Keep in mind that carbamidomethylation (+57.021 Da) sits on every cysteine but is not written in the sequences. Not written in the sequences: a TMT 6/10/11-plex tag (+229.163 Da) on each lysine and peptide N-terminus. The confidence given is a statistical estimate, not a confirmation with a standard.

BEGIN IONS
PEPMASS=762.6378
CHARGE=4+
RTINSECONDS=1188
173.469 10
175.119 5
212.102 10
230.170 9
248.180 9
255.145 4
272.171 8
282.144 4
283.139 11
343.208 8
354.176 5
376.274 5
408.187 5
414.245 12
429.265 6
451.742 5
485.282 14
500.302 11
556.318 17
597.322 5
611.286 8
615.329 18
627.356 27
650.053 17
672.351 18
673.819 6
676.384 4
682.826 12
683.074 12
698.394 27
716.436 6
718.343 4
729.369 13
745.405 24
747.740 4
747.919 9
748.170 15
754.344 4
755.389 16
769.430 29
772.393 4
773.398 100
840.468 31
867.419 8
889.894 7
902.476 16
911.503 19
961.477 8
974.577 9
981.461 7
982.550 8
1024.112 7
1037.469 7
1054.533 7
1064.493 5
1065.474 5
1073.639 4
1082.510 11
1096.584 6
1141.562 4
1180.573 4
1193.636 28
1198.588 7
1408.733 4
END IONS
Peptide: AGAAN(deam)GTPPSSGPSSGINTPNAAAAAAAAAAPR
Confidence: 0.99
Modified residues: deamidation on N5
Elemental formula: C124[13C]4H208N39[15N]O46
Precursor error: -1.6 ppm
Intensity explained: 66%
Backbone bonds with an ion: 22 of 32
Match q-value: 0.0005
Source protein: Putative SCP160 protein (CTHT_0044100, G0S906)
Location: 95-127
Organism: Chaetomium thermophilum
Observed mass: 3046.522 Da
Fragment matches: 773.398 [b7] | 840.468 [y10] | 769.430 [y9] | 1193.636 [y14] | 627.356 [y7] | 698.394 [y8] | 745.405 [a7] | 911.503 [y11] | 672.351 [b6] | 615.329 [b5] | 556.318 [y6] | 755.389 [b7-H2O] | 485.282 [y5] | 414.245 [y4] | 283.139 [int PNA] | 500.302 [b4] | 212.102 [int PN] | 230.170 [intact tag] | 272.171 [y2] | 343.208 [y3] | 1198.588 [b12] | 1054.533 [b10] | 1096.584 [y13] | 429.265 [b3] | 354.176 [int PNAA] | 175.119 [y1] | 597.322 [y14 2+] | 255.145 [y2-NH3] | 1180.573 [b12-H2O] | 282.144 [int PPS] | 1141.562 [b11] | 1408.733 [y16]

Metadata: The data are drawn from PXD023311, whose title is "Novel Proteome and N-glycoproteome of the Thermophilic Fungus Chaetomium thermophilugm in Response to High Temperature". The sample was taken from Thermochaetoides thermophila. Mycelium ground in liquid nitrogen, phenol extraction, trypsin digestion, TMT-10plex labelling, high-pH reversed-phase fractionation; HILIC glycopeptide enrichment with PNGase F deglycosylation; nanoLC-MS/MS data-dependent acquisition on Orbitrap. Experimental condition: strain: CGMCC 3.17990; material: mycelium; medium: CCM medium; time: 3 days growth; temperature: 30, 50 and 55 °C mixed in one TMT set; fraction: 4. Protease for the digest: trypsin. Spectra from Q Exactive Plus, fragmentation method HCD.